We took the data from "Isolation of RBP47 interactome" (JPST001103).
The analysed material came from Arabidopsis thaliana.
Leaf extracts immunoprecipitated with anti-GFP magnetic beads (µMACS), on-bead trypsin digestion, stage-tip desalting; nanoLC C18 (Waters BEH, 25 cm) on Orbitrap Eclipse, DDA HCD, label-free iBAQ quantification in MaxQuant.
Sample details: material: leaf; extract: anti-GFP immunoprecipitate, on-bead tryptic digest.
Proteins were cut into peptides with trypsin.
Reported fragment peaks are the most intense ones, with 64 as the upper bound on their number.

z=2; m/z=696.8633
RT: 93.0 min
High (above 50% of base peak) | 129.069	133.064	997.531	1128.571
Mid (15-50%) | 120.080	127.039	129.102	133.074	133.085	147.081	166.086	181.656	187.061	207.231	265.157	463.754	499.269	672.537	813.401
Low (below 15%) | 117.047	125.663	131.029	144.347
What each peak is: 166.086: y1, 265.157: y2, 463.754: b8 2+, 997.531: b9, 499.269: b9 2+, 1128.571: b10, 120.080: imm. F
Candidate: VKEEAQQLAMVF
Chance of being right: 90%
Next best: none
Formula: C62H101N15O19S | Theoretical neutral mass: 1391.7119 Da | Share of listed intensity explained: 44% | Backbone bonds with an ion: 4 of 11 | Observed mass: 1391.712 Da | Peptide ends: one end was not made by the enzyme | Order not shown by the fragments: V1-L8